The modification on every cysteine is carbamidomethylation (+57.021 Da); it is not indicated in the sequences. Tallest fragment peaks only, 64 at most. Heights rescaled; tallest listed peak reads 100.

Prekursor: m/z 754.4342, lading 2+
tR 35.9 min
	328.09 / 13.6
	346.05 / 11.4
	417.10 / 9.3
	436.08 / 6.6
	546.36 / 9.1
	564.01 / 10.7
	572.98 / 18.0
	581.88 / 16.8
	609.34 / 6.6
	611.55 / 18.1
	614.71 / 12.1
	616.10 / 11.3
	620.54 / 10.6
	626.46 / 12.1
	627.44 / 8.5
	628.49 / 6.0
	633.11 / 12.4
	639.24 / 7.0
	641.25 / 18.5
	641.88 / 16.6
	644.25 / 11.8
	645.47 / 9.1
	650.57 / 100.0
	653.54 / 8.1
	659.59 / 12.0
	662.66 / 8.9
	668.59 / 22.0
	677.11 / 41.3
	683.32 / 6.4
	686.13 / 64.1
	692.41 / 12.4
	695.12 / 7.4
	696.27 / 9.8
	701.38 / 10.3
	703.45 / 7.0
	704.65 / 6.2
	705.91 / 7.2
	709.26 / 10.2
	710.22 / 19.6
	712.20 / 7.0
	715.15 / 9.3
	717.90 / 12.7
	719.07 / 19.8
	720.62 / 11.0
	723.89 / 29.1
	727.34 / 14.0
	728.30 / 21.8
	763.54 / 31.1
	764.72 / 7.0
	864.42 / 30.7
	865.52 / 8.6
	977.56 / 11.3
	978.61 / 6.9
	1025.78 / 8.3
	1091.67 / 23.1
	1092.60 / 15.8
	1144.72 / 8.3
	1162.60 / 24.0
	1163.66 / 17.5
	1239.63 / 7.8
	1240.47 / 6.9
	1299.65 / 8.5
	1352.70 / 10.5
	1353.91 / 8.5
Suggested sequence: AHHANLTPRKILH - secure
Mods: none
Chemical formula: C67H110N24O16
Monoisotopic mass: 1506.8532 Da
Error: +0.5 ppm
Bond coverage: 10 of 12
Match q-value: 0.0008
Species: Schizosaccharomyces pombe
Precursor neutral mass: 1506.854 Da
Assignments: 328.09 (b3-H2O); 346.05 (b3); 417.10 (b4); 546.36 (y9(2+)); 564.01 (b10(2+)); 581.88 (y10(2+)); 620.54 (b11(2+)); 644.25 (b6); 650.57 (y11(2+)); 677.11 (b12(2+)); 719.07 (y12(2+)); 727.34 (b7-H2O); 728.30 (b7-NH3); 763.54 (y6); 764.72 (y6+i); 864.42 (y7); 865.52 (y7+i); 977.56 (y8); 978.61 (y8+i); 1091.67 (y9); 1092.60 (y9+i); 1144.72 (y10-H2O); 1162.60 (y10); 1163.66 (y10+i); 1239.63 (b11); 1240.47 (b11+i); 1299.65 (y11); 1352.70 (b12)

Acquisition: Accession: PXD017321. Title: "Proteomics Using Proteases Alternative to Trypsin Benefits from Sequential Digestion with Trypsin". This one is from Schizosaccharomyces pombe OY26. Sample conditions: strain: oy26; material: whole cell lysate; extract: in-gel digest with AspN. Peptides were generated by digestion with Asp-N. The spectra come from LTQ Orbitrap Elite, and fragmentation was by CID. Fragment tolerance: 0.5 m/z.